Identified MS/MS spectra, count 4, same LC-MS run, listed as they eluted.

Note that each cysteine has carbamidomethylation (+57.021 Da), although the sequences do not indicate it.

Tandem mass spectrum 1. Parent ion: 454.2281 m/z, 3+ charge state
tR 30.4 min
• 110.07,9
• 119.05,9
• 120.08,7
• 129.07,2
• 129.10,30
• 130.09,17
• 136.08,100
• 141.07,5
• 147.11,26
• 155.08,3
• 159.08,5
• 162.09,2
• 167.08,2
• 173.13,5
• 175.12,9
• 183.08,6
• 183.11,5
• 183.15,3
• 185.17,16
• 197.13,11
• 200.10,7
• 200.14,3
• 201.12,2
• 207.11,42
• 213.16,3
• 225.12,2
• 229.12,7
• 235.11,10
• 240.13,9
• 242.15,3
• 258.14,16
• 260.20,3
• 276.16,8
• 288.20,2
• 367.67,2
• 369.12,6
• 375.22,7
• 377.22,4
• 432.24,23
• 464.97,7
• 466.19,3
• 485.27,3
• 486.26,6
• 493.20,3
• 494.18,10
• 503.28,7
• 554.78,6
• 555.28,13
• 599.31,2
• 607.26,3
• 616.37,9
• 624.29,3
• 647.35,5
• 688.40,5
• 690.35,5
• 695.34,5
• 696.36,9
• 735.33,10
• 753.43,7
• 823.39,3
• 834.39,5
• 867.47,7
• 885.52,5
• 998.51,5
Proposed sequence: YAQMNHIQVEK
Chance of being right: 99%
Modifications: none; Error: +1.4 ppm; Explained intensity: 62%; Bond coverage: 10 of 10; Neutral mass: 1359.662 Da; Residues the ladder does not order: none
Identified fragments: {"110.07": "imm H", "129.10": "y1-H2O", "130.09": "y1-NH3", "136.08": "imm Y", "147.11": "y1", "200.10": "int(AQ)", "201.12": "int(VE-CO)", "207.11": "a2", "229.12": "int(VE)", "235.11": "b2", "242.15": "int(IQ)", "258.14": "y2-H2O", "276.16": "y2", "375.22": "y3", "377.22": "y6^2", "485.27": "y4-H2O", "486.26": "y4-NH3", "503.28": "y4", "554.78": "y9-H2O^2", "555.28": "y9-NH3^2", "599.31": "y10^2", "616.37": "y5", "753.43": "y6", "867.47": "y7", "998.51": "y8"}

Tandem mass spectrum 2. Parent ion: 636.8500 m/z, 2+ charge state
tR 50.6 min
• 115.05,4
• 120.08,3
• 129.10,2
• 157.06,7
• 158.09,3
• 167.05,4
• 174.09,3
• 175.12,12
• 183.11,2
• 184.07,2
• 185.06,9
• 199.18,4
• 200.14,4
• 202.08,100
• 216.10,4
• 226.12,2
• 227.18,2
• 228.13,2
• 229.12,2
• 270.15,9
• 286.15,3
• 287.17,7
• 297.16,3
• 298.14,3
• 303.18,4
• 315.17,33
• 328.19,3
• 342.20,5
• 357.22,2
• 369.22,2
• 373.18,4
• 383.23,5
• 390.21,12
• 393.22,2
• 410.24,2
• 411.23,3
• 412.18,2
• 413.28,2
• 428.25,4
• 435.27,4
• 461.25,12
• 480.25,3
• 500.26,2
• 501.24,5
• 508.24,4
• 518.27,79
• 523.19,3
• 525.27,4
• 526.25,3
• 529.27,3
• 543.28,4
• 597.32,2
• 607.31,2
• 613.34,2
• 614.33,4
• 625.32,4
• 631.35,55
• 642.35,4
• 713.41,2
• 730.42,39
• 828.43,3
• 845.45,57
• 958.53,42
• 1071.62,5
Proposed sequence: SNILDVLGASQR
Chance of being right: 99%
Modifications: none; Error: +1.6 ppm; Explained intensity: 89%; Bond coverage: 10 of 11; Neutral mass: 1271.685 Da; Residues the ladder does not order: S1-N2
Identified fragments: {"158.09": "y1-NH3", "174.09": "a2", "175.12": "y1", "184.07": "b2-H2O", "185.06": "b2-NH3", "199.18": "int(IL-CO)", "200.14": "int(NI-CO)", "202.08": "b2", "216.10": "int(SQ)", "227.18": "int(IL)", "228.13": "int(NI)", "229.12": "int(LD)", "286.15": "y2-NH3", "287.17": "a3", "297.16": "b3-H2O", "298.14": "b3-NH3", "303.18": "y2", "315.17": "b3", "328.19": "int(LDV)", "342.20": "int(ILD)", "373.18": "y3-NH3", "390.21": "y3", "410.24": "b4-H2O", "411.23": "b4-NH3", "428.25": "b4", "461.25": "y4", "500.26": "y5-H2O", "501.24": "y5-NH3", "518.27": "y5", "525.27": "b5-H2O", "526.25": "b5-NH3", "543.28": "b5", "613.34": "y6-H2O", "614.33": "y6-NH3", "625.32": "b6-NH3", "631.35": "y6", "642.35": "b6", "730.42": "y7", "828.43": "y8-NH3", "845.45": "y8", "958.53": "y9", "1071.62": "y10"}

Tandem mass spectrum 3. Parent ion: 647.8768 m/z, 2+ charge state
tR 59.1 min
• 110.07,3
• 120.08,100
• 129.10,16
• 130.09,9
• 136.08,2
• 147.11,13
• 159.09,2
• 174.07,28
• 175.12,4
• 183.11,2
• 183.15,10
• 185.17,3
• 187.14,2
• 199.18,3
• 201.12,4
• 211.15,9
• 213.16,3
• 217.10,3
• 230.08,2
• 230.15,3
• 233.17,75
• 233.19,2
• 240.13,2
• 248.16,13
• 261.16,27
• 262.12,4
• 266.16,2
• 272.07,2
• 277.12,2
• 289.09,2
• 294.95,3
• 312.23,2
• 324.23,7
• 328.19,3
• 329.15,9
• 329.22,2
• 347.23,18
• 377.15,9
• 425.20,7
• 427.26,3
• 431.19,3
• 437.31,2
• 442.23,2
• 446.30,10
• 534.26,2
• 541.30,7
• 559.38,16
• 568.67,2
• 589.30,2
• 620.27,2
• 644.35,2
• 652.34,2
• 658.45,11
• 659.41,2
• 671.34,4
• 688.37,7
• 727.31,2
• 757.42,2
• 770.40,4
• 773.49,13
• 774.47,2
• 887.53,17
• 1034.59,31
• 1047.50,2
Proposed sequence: FLFNDVLVVTK
Chance of being right: 99%
Modifications: none; Error: +4.5 ppm; Explained intensity: 74%; Bond coverage: 9 of 10; Neutral mass: 1293.739 Da; Residues the ladder does not order: F1-L2
Identified fragments: {"120.08": "imm F", "129.10": "y1-H2O", "130.09": "y1-NH3", "147.11": "y1", "183.11": "int(VT-H2O)", "185.17": "int(VL-CO)", "201.12": "int(VT)", "213.16": "int(VL)", "230.08": "int(ND)", "230.15": "y2-H2O", "233.17": "a2", "248.16": "y2", "261.16": "b2", "262.12": "int(FN)", "312.23": "int(VLV)", "328.19": "int(DVL)", "329.15": "int(NDV)", "329.22": "y3-H2O", "347.23": "y3", "377.15": "int(FND)", "427.26": "int(DVLV)", "446.30": "y4", "559.38": "y5", "620.27": "b5-NH3", "658.45": "y6", "773.49": "y7", "887.53": "y8", "1034.59": "y9"}

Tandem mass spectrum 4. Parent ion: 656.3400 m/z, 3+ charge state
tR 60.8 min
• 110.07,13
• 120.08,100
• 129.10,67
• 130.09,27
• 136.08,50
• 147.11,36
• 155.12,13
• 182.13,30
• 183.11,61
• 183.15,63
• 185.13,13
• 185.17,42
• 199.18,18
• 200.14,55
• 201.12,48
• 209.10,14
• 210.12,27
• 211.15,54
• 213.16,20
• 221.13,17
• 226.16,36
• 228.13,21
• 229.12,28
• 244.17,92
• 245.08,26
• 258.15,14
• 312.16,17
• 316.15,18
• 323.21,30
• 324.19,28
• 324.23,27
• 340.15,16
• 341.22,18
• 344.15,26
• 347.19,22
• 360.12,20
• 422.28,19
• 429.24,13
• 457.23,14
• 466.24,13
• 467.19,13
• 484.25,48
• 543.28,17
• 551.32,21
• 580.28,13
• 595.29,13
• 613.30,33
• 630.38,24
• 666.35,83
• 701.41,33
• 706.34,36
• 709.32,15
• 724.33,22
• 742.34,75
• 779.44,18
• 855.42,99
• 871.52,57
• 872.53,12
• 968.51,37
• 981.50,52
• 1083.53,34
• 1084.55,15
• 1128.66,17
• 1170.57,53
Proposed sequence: QVLVEDISDILEEHAEK
Chance of being right: 99%
Modifications: none; Error: +4.4 ppm; Explained intensity: 61%; Bond coverage: 11 of 16; Neutral mass: 1965.998 Da; Residues the ladder does not order: Q1-V2, V4-I7, A15-E16
Identified fragments: {"110.07": "imm H", "129.10": "y1-H2O", "130.09": "y1-NH3", "147.11": "y1", "183.11": "int(IS-H2O)", "185.17": "int(VL-CO)", "200.14": "a2", "201.12": "int(IS)", "209.10": "int(HA)", "210.12": "b2-H2O", "213.16": "int(VL)", "228.13": "b2", "229.12": "int(VE)", "245.08": "int(ED)", "258.15": "y2-H2O", "316.15": "int(DIS)", "323.21": "b3-H2O", "324.19": "b3-NH3", "341.22": "b3", "344.15": "int(VED)", "347.19": "y3", "422.28": "b4-H2O", "429.24": "int(ISDI)", "457.23": "int(LVED)", "484.25": "y4", "551.32": "b5-H2O", "595.29": "y5-H2O", "613.30": "y5", "666.35": "b6-H2O", "724.33": "y6-H2O", "742.34": "y6", "779.44": "b7-H2O", "855.42": "y7", "968.51": "y8", "981.50": "b9-H2O", "1083.53": "y9", "1170.57": "y10"}

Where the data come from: Sample from Homo sapiens. The method of fragmentation was HCD.